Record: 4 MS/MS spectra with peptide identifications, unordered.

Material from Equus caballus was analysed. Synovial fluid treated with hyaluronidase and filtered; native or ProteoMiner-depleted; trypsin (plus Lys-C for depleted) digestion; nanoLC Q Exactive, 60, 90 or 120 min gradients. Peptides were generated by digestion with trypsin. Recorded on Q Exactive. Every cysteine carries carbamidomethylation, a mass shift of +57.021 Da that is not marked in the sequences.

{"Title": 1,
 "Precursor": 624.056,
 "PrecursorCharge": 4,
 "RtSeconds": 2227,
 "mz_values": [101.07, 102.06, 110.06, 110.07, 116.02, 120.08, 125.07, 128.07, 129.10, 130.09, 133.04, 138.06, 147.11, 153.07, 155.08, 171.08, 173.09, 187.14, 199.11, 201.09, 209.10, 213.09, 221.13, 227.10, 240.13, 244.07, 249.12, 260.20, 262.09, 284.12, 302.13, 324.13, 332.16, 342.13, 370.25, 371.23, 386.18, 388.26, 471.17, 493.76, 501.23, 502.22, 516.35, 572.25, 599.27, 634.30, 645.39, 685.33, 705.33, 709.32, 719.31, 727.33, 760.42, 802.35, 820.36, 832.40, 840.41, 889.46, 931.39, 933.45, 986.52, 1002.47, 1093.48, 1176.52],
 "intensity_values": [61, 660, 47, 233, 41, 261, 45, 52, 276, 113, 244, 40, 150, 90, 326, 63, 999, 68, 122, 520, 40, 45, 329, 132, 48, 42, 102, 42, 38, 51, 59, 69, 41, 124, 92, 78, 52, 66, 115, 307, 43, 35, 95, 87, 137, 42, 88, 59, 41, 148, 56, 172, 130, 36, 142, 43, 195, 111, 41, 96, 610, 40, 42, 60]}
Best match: AETFTFHADICTLPEDEKQIK (almost certain, 99%)
Elemental formula: C110H169N27O37S
Measured neutral mass: 2492.195 Da
Order not shown by the fragments: A1-E2, F4-L13
Ions assigned:
101.07: Q immonium
102.06: E immonium
110.07: H immonium
120.08: F immonium
129.10: y1-H2O+
130.09: y1-NH3+
133.04: C(cam) immonium
147.11: y1+
173.09: a2+
199.11: int(PE-CO)
201.09: b2+
209.10: int(HA)
221.13: int(TF-CO)
227.10: int(PE)
244.07: int(CT-H2O)
249.12: int(TF)
260.20: y2+
262.09: int(CT)
284.12: b3-H2O+
302.13: b3+
324.13: int(HAD)
342.13: int(PED)
370.25: y3-H2O+
371.23: y3-NH3+
386.18: int(TFH)
388.26: y3+
471.17: int(PEDE)
493.76: y8++
501.23: int(DEKQ)
502.22: int(EDEK)
516.35: y4+
599.27: int(PEDEK)
645.39: y5+
727.33: int(PEDEKQ)
760.42: y6+
889.46: y7+
986.52: y8+

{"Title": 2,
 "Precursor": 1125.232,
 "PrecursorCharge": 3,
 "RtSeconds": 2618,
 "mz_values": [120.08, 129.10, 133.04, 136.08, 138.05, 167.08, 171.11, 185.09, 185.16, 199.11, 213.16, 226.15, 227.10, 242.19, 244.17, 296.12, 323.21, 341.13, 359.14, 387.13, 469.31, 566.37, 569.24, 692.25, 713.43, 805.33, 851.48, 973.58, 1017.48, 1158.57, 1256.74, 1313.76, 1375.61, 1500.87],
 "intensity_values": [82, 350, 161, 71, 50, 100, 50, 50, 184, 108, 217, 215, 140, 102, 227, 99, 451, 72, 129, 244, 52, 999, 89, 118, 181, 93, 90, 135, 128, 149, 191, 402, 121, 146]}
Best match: IVIKECGGCPTCPECLSVGPSVFIFPPKPK (highly likely, 90%)
Elemental formula: C151H241N37O42S4
Measured neutral mass: 3372.674 Da
Order not shown by the fragments: I1-V2, I3-C9, P10-C12, P13-V18, P20-V22, F23-I24, P27-K28, P29-K30
Ions assigned:
120.08: F immonium
129.10: y1-H2O+
133.04: C(cam) immonium
167.08: int(PS-H2O)
171.11: int(PT-CO)
185.09: int(PS)
185.16: a2+
199.11: int(PT)
213.16: b2+
226.15: y2-H2O+
227.10: int(PE)
242.19: int(IK)
244.17: y2+
323.21: int(PPK)
341.13: int(CPT-H2O)
359.14: int(CPT)
387.13: int(CPE)
469.31: y4+
566.37: y5+
713.43: y6+
973.58: y8+
1017.48: b9+
1256.74: y11+
1313.76: y12+
1375.61: b12+

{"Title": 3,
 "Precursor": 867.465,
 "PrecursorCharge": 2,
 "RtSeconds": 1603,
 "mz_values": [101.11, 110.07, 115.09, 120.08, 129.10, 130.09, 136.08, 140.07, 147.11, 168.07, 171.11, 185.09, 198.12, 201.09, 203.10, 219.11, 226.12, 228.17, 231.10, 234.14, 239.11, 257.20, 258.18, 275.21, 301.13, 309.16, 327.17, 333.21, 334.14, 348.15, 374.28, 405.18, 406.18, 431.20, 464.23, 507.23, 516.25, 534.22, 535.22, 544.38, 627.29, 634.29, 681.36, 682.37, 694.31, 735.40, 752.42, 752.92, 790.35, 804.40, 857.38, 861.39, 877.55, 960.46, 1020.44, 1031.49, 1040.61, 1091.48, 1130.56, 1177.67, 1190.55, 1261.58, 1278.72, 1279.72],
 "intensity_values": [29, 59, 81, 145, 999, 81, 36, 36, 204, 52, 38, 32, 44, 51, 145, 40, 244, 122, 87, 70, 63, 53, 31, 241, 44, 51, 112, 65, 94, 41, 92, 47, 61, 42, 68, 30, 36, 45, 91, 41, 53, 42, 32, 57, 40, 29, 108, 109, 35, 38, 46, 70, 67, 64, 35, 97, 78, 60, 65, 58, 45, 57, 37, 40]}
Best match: TEPQTHYYAVAVVKK (almost certain, 99%)
Elemental formula: C80H124N20O23
Measured neutral mass: 1732.915 Da
Order not shown by the fragments: T1-E2, P3-Q4
Ions assigned:
101.11: K immonium
110.07: H immonium
129.10: y1-H2O+
130.09: y1-NH3+
136.08: Y immonium
147.11: y1+
203.10: a2+
231.10: b2+
257.20: y2-H2O+
258.18: y2-NH3+
275.21: y2+
309.16: int(PQT-H2O)
327.17: int(PQT)
374.28: y3+
464.23: int(PQTH)
544.38: y5+
627.29: int(PQTHY)
694.31: b6+
752.42: y13++
752.92: y13++ M+1
790.35: int(PQTHYY)
857.38: b7+
877.55: y8+
1020.44: b8+
1040.61: y9+
1091.48: b9+
1177.67: y10+
1190.55: b10+
1261.58: b11+
1278.72: y11+
1279.72: y11+ M+1

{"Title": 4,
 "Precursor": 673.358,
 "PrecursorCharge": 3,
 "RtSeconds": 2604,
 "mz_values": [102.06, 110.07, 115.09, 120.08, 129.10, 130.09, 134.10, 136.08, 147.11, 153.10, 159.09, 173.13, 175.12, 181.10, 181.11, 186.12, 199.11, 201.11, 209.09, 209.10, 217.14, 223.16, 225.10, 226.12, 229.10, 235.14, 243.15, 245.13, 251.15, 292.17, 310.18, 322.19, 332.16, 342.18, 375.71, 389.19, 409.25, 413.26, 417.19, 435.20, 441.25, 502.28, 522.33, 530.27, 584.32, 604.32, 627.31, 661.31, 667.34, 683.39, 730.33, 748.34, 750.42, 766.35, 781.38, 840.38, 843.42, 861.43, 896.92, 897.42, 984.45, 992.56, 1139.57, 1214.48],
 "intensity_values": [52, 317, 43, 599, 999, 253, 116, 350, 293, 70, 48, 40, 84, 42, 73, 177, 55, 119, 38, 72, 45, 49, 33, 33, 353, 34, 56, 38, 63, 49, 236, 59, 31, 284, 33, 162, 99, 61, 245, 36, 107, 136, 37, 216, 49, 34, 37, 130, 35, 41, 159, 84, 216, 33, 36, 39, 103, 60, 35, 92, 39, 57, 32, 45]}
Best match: EPAHLMSLFGGKPMIVYK (highly likely, 90%)
Elemental formula: C94H148N22O23S2
Measured neutral mass: 2017.052 Da
Order not shown by the fragments: E1-H4, L5-S7, L8-F9, G10-K12, P13-M14
Ions assigned:
102.06: a1+
110.07: H immonium
120.08: F immonium
129.10: y1-H2O+
130.09: y1-NH3+
136.08: Y immonium
147.11: y1+
181.11: int(AH-CO)
186.12: int(GK)
199.11: a2+
201.11: int(PM-CO)
209.09: b2-H2O+
209.10: int(AH)
217.14: int(LM-CO)
223.16: int(HL-CO)
229.10: int(PM)
243.15: int(GGK)
245.13: int(LM)
251.15: int(HL)
292.17: y2-H2O+
310.18: y2+
322.19: int(AHL)
332.16: int(LMS)
342.18: int(PMI)
375.71: y6++
409.25: y3+
417.19: b4-H2O+
435.20: b4+
441.25: int(PMIV)
522.33: y4+
530.27: b5-H2O+
604.32: int(PMIVY)
661.31: b6-H2O+
748.34: b7-H2O+
750.42: y6+
766.35: b7+
861.43: b8-H2O+
992.56: y9+